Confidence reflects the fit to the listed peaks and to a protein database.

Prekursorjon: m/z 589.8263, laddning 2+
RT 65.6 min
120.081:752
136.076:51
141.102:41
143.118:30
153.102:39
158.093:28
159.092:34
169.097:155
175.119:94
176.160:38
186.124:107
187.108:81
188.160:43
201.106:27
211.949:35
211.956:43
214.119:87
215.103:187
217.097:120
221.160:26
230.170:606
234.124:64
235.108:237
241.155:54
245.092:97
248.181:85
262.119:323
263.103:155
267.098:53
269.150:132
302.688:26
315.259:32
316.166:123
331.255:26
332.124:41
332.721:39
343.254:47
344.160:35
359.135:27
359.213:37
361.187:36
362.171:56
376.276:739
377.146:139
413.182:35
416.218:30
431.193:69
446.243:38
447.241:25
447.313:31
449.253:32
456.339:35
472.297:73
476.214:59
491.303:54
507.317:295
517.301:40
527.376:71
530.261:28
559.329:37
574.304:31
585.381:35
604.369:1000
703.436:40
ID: VDFNVPMK(tmt)
Conf.: confident, 99%
Mods: a TMT 6/10/11-plex tag on K8; Chemical formula: C51[13C]4H88N11[15N]O14S; Theoretical neutral mass: 1177.6368 Da; Error: +1.0 ppm; Share of listed intensity explained: 69%; Cleavages seen: 6 of 7; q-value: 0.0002
Labelled peaks: immonium F 120.081; int NV-28 186.124; a2 187.108; int NV 214.119; b2 215.103; intact tag 230.170; int FN-28 234.124; int DF-28 235.108; int FN 262.119; int DF 263.103; b3-18 344.160; int FNV 361.187; b3 362.171; y1 376.276; int DFN 377.146; b4 476.214; y2 507.317; y3 604.369; y4 703.436

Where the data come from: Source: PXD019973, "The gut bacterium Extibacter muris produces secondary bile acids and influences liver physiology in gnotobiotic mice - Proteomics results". Organism: Mus musculus. Mice were colonized from birth with the minimal microbiota Oligo-MM with or without Extibacter muris and fed a low-fat or high-fat diet for eight weeks. Liver proteomes were measured by TMT-labelled untargeted proteomics to assess the effect of E. muris colonization. Conditions of this sample: material: liver. Proteins were proteolysed with trypsin. Run on Q Exactive HF.